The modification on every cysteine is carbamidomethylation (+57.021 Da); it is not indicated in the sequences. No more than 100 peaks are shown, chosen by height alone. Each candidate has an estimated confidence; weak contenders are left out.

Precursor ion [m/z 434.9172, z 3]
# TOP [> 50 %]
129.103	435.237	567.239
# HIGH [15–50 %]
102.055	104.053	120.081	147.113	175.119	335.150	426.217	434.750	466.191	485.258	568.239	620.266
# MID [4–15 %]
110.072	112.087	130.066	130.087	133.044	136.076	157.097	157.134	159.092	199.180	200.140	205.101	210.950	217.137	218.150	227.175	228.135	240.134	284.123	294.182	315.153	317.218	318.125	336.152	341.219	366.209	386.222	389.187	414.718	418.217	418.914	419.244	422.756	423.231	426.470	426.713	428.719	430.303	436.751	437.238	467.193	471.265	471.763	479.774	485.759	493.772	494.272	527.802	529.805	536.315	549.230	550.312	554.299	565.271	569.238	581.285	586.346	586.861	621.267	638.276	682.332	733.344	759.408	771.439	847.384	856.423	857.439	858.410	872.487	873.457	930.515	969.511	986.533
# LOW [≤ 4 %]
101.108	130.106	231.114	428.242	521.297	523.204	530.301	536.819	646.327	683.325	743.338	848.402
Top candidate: MLKLEEELVAK
P(correct): 0.99
Modified residues: none | Formula: C58H103N13O18S | Mass error: +2.5 ppm | Matched intensity: 27% | Order not fixed by the main ion series: L4-E7
Fragment ions:
imm. K	101.108
imm. E	102.055
imm. M	104.053
y1-H2O	129.103
y1-NH3	130.087
y1-H2O 13C	130.106
y1	147.113
y2-H2O	200.140
a2	217.137
y2	218.150
y3	317.218
y4	430.303
b8-NH3++	485.258
b8-NH3++ 13C	485.759
b8++	493.772
b8++ 13C	494.272
y9-NH3++	521.297
y9++	529.805
y10++	586.346
b7-NH3	856.423
y8	930.515
b8-NH3	969.511
b8	986.533
Probable co-eluting peptide: KMEKELINLATMCR [z=4] - y1 175.119, y2 335.150, b3 389.187, y3 466.191, y4 567.239, y5 638.276, b5 646.327, b6 759.408, b7 872.487

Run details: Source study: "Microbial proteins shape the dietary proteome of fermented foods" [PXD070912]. enzyme=trypsin. Spectra were recorded on Orbitrap Exploris 480 using HCD fragmentation.